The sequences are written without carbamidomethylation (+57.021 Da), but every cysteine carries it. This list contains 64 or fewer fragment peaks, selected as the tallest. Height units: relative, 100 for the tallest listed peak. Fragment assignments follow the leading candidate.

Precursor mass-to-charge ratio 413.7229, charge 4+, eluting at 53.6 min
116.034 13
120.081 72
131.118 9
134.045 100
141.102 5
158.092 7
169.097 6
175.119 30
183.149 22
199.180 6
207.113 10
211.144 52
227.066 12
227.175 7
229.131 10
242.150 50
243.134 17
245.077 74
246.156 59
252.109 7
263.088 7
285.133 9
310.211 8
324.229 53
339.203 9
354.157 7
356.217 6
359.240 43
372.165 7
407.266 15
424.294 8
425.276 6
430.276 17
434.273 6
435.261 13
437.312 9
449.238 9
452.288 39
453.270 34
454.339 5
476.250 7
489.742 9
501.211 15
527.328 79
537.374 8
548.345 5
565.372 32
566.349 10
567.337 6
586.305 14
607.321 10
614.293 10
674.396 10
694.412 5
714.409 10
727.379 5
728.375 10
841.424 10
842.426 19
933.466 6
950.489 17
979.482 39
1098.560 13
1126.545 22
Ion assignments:
  527.33 y5
  120.08 Imm-F
  246.16 y2
  359.24 y3
  175.12 y1
  430.28 y4
  501.21 b4
  614.29 b5
  229.13 y2-NH3
  841.42 b7
  674.40 y6
  207.11 a2
  489.74 b8^2+
  354.16 b3-H2O
  372.17 b3
  158.09 y1-NH3
  356.22 ELL internal
  727.38 b6
Leading candidate: SFHELLNHFPAIAR (99%)
Modifications: none; Calculated monoisotopic mass: 1650.8631 Da; Error: -0.3 ppm; Share of listed intensity explained: 32%; From protein: VPS9 domain-containing protein (SMACR_04942, A0A8S8ZCM2); Position in protein: 186-199; Measured neutral mass: 1650.862 Da; Residues the ladder does not order: S1-H3

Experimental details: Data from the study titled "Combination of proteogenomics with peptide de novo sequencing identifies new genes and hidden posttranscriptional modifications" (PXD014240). Taxonomy: Sordaria macrospora. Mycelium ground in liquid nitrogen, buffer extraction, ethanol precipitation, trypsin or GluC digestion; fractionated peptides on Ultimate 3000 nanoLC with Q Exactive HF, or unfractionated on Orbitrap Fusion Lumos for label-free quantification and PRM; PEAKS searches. Conditions of this sample: strain: R19027 (wild type); genotype: wild type; genome: PRJNA391581; material: mycelium; time: 7 days; medium: BMM liquid medium; method: trypsin digestion, pH 8. Protease: trypsin.